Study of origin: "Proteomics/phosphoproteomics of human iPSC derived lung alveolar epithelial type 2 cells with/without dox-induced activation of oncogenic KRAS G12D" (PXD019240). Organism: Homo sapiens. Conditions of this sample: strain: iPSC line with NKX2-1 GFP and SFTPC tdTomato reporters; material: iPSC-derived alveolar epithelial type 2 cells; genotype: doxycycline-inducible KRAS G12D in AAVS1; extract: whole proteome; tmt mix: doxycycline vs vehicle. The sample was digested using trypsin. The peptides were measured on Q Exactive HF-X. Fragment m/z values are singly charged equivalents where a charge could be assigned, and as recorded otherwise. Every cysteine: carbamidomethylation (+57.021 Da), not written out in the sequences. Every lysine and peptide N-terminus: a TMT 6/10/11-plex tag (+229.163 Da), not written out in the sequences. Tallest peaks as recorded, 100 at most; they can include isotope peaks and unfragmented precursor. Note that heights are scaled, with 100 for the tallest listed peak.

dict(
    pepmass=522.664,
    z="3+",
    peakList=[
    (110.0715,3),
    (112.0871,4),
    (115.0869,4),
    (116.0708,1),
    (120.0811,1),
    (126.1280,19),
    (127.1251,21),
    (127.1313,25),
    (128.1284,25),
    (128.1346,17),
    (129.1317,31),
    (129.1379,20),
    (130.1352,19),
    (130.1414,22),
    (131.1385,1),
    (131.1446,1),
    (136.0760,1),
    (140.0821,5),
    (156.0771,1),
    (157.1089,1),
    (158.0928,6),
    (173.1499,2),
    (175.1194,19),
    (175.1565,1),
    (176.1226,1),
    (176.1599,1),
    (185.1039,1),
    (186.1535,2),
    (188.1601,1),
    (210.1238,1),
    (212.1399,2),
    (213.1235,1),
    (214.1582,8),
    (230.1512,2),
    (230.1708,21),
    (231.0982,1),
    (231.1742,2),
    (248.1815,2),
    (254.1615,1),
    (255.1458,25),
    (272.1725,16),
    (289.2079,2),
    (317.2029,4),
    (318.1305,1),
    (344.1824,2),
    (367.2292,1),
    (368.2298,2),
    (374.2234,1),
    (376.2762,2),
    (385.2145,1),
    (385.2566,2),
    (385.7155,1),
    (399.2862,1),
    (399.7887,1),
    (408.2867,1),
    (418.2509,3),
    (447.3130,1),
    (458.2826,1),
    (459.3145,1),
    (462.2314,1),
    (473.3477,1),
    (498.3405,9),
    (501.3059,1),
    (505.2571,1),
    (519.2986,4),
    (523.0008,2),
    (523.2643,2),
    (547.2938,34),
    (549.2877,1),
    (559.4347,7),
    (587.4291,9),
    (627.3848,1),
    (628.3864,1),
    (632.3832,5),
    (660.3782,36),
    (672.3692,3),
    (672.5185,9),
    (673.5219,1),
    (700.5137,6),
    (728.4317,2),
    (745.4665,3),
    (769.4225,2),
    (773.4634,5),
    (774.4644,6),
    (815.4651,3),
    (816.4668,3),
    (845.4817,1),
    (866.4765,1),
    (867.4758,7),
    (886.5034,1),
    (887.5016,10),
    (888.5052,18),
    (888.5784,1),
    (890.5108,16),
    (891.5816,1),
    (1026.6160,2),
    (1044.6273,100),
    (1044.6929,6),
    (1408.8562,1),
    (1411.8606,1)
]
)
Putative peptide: KIPPPIGTER (very likely, 90%)
Theoretical neutral mass: 1564.9707 Da; Intensity explained: 43%; Bond coverage: 6 of 9; Source protein: Ankyrin repeat and KH domain-containing protein 1 (ANKHD1, Q8IWZ3); Position in protein: 2363-2372; Taxon: Homo sapiens; Order taken from the database: P5-I6, G7-E9
Marked peaks: 112.09 -> immonium R-NH3; 126.13 -> reporter ion; 127.13 -> reporter ion; 127.13 -> reporter ion; 128.13 -> reporter ion; 128.13 -> reporter ion; 129.13 -> reporter ion; 129.14 -> reporter ion; 130.14 -> reporter ion; 130.14 -> reporter ion; 131.14 -> reporter ion; 131.14 -> reporter ion; 157.11 -> y1-H2O; 158.09 -> y1-NH3; 175.12 -> y1; 176.12 -> y1 13C; 230.17 -> tag ion; 231.17 -> tag ion 13C; 385.21 -> y7(2+); 399.29 -> b3(2+); 462.23 -> y4; 559.43 -> a1; 587.43 -> b1; 672.37 -> y6; 672.52 -> a2; 673.52 -> a2 13C; 700.51 -> b2; 769.42 -> y7; 866.48 -> y8